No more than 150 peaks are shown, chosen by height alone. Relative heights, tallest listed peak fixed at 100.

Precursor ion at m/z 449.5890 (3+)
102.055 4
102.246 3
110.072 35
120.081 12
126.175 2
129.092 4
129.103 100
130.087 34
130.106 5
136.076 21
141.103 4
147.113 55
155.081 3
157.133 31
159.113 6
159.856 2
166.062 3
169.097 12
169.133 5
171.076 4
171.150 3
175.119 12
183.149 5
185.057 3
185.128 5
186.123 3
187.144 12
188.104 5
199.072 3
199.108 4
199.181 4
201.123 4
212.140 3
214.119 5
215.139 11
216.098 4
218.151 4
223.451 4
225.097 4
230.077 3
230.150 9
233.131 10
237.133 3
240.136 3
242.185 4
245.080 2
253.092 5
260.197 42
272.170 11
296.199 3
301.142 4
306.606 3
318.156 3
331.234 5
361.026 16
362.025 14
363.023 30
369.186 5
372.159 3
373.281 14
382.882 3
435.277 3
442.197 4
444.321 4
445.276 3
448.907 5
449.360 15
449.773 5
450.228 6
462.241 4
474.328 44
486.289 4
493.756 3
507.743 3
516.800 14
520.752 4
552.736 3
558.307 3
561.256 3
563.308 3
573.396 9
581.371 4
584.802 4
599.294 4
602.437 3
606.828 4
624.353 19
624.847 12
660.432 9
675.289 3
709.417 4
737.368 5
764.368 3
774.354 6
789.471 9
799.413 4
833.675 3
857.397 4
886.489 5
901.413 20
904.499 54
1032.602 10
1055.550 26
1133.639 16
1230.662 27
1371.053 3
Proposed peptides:
1. VNTKDESVTLLK - secure, 99%
Theoretical neutral mass: 1345.7453 Da; Precursor error: -0.1 ppm; Matched intensity: 46%; Backbone bonds with an ion: 10 of 11; Species: Sordaria macrospora; Residues the ladder does not order: V1-N2
Annotation: 129.103 (y1-H2O), 147.113 (y1), 904.499 (y8), 474.328 (y4), 260.197 (y2), 130.087 (y1-NH3), 1230.662 (y11-NH3), 1133.639 (y10), 516.800 (y9²⁺), 373.281 (y3), 187.144 (y3²⁺), 1032.602 (y9), 573.396 (y5), 789.471 (y7), 660.432 (y6), 214.119 (b2), 886.489 (y8-H2O), 130.106 (y1-H2O 13C), 242.185 (y2-H2O), 102.055 (Imm-E), 186.123 (a2)

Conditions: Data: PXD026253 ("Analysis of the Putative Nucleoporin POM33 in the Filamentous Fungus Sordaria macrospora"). Taxon: Sordaria macrospora. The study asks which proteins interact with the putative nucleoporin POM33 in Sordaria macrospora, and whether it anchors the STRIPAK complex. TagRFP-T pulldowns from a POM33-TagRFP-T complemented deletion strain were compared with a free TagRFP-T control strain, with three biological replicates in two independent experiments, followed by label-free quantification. Conditions of this sample: material: mycelium; medium: biomalt maize medium (BMM), liquid; time: 3 days growth; extract: anti-TagRFP-T pulldown, in-gel tryptic digest. The protease here was trypsin. The instrument was Q Exactive HF. The peak lists were processed by MaxQuant, which moves fragments of known charge to their 1+ m/z.